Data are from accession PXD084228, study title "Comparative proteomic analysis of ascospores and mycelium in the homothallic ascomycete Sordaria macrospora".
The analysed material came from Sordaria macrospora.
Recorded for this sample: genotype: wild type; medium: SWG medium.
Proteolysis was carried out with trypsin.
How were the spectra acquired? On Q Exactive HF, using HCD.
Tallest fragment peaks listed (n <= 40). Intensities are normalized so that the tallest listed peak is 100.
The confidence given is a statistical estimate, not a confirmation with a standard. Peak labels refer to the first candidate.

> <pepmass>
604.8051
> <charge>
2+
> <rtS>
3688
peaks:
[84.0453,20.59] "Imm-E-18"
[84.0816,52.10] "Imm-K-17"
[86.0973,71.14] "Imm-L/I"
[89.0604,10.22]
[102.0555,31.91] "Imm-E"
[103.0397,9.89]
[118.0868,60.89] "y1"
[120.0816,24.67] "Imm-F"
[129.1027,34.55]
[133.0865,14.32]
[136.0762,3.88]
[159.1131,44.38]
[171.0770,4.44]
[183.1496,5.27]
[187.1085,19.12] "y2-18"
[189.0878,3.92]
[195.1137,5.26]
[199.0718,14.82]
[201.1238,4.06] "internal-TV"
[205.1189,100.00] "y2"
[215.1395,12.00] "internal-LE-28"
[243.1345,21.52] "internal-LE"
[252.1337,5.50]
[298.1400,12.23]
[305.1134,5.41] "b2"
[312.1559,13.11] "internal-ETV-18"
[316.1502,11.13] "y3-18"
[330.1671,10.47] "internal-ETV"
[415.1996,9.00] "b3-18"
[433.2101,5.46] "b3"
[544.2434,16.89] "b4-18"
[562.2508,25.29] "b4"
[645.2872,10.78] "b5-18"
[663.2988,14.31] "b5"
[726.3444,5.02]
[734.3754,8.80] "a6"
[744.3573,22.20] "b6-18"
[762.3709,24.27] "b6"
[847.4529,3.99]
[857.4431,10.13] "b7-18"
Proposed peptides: {"(+27.99)-EFKETVLESV": "90%"}
Modifications: formylation on the N-terminus
Chemical formula: C54H85N11O20
Calculated monoisotopic mass: 1207.5972 Da
Precursor mass error: -1.3 ppm
Matched intensity: 77%
Backbone bonds with an ion: 7 of 9
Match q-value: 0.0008
From protein: Small ribosomal subunit protein eS1 (RPS1, A0A8S8ZXF1)
Protein positions: 247-256
Protein's organism: Sordaria macrospora